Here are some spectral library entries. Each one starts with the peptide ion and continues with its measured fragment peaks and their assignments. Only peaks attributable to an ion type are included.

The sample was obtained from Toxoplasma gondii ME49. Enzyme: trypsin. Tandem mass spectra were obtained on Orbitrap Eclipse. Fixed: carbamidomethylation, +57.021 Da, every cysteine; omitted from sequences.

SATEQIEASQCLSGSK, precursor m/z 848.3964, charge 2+
101.071 / 5% "immonium Q"
129.102 / 7% "y1-H2O"
131.081 / 8% "a2"
147.112 / 6% "y1"
159.076 / 12% "b2"
203.102 / 7% "internal-TE-CO"
213.087 / 11% "internal-TE-H2O"
231.098 / 17% "internal-TE"
234.145 / 6% "y2"
240.098 / 7% "internal-EQ-H2O"
242.114 / 17% "b3-H2O"
242.152 / 4% "internal-QI"
243.135 / 5% "internal-IE"
258.109 / 11% "internal-EQ"
260.124 / 12% "b3"
291.167 / 14% "y3"
341.147 / 6% "internal-TEQ-H2O"
359.157 / 23% "internal-TEQ"
360.188 / 4% "y4-H2O"
371.157 / 21% "b4-H2O"
378.199 / 31% "y4"
389.164 / 9% "b4"
491.283 / 11% "y5"
499.215 / 16% "b5-H2O"
517.227 / 11% "b5"
612.301 / 5% "b6-H2O"
630.314 / 6% "b6"
645.311 / 6% "y12-H2O++"
651.315 / 23% "y6"
762.345 / 6% "y7-NH3"
779.372 / 12% "y7"
830.398 / 20% "b8"
866.407 / 43% "y8"
937.443 / 59% "y9"
1048.474 / 22% "y10-H2O"
1066.486 / 100% "y10"
1161.566 / 4% "y11-H2O"
1179.570 / 52% "y11"
1289.620 / 6% "y12-H2O"
1290.603 / 15% "y12-NH3"
1307.628 / 20% "y12"
1436.667 / 5% "y13"
How sure: 99%

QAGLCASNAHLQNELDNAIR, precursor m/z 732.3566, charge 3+
110.071 / 49% "immonium H"
172.107 / 18% "a2"
175.118 / 65% "y1"
182.090 / 19% "b2-H2O"
200.102 / 35% "b2"
273.118 / 21% "internal-ASN"
353.180 / 29% "b4-NH3"
473.282 / 50% "y4"
588.303 / 34% "y5"
661.843 / 26% "y11++"
688.353 / 26% "y12-H2O++"
697.369 / 59% "y12++"
726.691 / 100% "prec-NH3+++"
797.905 / 29% "y14++"
833.417 / 53% "y15++"
855.386 / 30% "b9-H2O"
913.426 / 69% "y16++"
944.473 / 74% "y8"
998.490 / 54% "y18++"
1055.526 / 26% "y9-NH3"
1072.531 / 62% "y9"
1185.616 / 84% "y10"
1322.675 / 36% "y11"
How sure: 99%

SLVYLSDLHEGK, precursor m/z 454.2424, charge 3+
102.055 / 4% "immonium E"
110.071 / 17% "immonium H"
129.102 / 11% "y1-H2O"
136.076 / 66% "immonium Y"
147.113 / 7% "y1"
173.129 / 100% "a2"
201.124 / 32% "b2"
204.133 / 5% "y2"
315.166 / 4% "y3-H2O"
333.180 / 5% "y3"
437.216 / 6% "internal-LHEG"
470.237 / 10% "y4"
583.322 / 11% "y5"
645.355 / 8% "b6-H2O"
698.347 / 8% "y6"
767.369 / 4% "y7-H2O"
785.380 / 53% "y7"
898.463 / 28% "y8"
1061.526 / 9% "y9"
How sure: 99%

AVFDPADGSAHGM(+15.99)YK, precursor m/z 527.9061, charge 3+
120.081 / 35% "immonium F"
129.102 / 10% "y1-H2O"
136.075 / 12% "immonium Y"
141.102 / 8% "internal-PA-CO"
143.118 / 70% "a2"
147.112 / 6% "y1"
169.097 / 13% "internal-PA"
171.113 / 27% "b2"
185.091 / 10% "internal-DP-CO"
213.087 / 6% "internal-DP"
235.108 / 33% "internal-FD-CO"
263.103 / 15% "internal-FD"
284.124 / 20% "internal-DPA"
310.175 / 6% "y2"
433.693 / 6% "y8++"
450.238 / 5% "y4-CH4SO"
514.232 / 10% "y4"
543.257 / 18% "y11-CH4SO++"
566.247 / 12% "y11-H2O++"
575.255 / 100% "y11++"
632.771 / 7% "y12++"
651.295 / 13% "y5"
722.327 / 7% "y6"
802.387 / 15% "y8-CH4SO"
866.386 / 20% "y8"
917.414 / 16% "y9-CH4SO"
981.413 / 20% "y9"
988.447 / 11% "y10-CH4SO"
1052.447 / 15% "y10"
1085.505 / 9% "y11-CH4SO"
1149.487 / 12% "y11"
How sure: 99%

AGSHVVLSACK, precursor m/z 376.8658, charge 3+
84.080 / 19% "immonium K-NH3"
86.096 / 32% "immonium L/I"
101.071 / 6% "a2"
110.071 / 49% "immonium H"
129.066 / 5% "b2"
129.102 / 30% "y1-H2O"
130.086 / 17% "y1-NH3"
131.081 / 6% "internal-SA-CO"
133.042 / 44% "immonium C(cam)"
147.112 / 29% "y1"
159.076 / 6% "internal-SA"
197.103 / 6% "internal-SH-CO"
201.123 / 7% "internal-LS"
209.139 / 13% "internal-HV-CO"
225.098 / 19% "internal-SH"
232.075 / 7% "internal-AC"
237.135 / 12% "internal-HV"
264.109 / 19% "internal-GSH-H2O"
282.120 / 45% "internal-GSH"
289.133 / 17% "y2-H2O"
290.117 / 15% "y2-NH3"
307.144 / 100% "y2"
319.107 / 12% "internal-SAC"
324.166 / 10% "internal-SHV"
325.162 / 16% "a4"
335.146 / 9% "b4-H2O"
353.156 / 32% "b4"
381.188 / 27% "internal-GSHV"
424.230 / 35% "a5"
434.218 / 8% "b5-H2O"
452.226 / 52% "b5"
457.250 / 8% "y8++"
465.214 / 74% "y4"
523.300 / 9% "a6"
551.295 / 27% "b6"
560.290 / 6% "y5-H2O"
578.298 / 30% "y5"
677.367 / 33% "y6"
733.400 / 5% "b8-H2O"
776.435 / 21% "y7"
How sure: 99%